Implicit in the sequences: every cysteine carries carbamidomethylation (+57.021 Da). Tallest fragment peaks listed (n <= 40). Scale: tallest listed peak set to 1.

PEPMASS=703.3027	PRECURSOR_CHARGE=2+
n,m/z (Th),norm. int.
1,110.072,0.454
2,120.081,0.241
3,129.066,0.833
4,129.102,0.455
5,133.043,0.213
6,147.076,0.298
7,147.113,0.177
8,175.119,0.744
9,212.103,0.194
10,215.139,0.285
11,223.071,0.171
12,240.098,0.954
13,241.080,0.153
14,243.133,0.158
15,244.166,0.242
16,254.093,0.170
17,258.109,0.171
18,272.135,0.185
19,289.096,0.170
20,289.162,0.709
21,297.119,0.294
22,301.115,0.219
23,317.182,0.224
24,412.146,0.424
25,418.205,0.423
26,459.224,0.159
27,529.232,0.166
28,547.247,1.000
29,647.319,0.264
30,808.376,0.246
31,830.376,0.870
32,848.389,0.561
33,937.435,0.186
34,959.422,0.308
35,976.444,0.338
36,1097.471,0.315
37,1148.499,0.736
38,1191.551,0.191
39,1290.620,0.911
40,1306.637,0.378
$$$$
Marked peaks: 175.119 = y1 +R | 289.162 = y2 +N | 418.205 = y3 +E | 547.247 = y4 +E | 848.389 = y6 +W[+15.9949]V | 976.444 = y7 +Q | 1148.499 = y9 +GD | 258.109 = b2 +EQ | 272.135 = y2-NH3 | 529.232 = y4-H2O | 830.376 = y6-H2O | 959.422 = y7-NH3 | 240.098 = b2-H2O | 241.080 = b2-NH3 | 297.119 = b3-H2O | 412.146 = b4-H2O | 301.115 = int QGD
Interpretation: EQGDQW[+15.9949]VEENR (more likely than not)

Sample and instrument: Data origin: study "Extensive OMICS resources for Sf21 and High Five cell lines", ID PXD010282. Organisms in this study: Spodoptera frugiperda and Trichoplusia ni. The sample: strain: Sf21; material: cells; extract: tryptic peptides, high pH reversed-phase prefractionated; method: MaxQuant Andromeda peak list, HCD FTMS. Proteins were digested with trypsin. Fragment m/z values are singly charged equivalents where a charge could be assigned, and as recorded otherwise.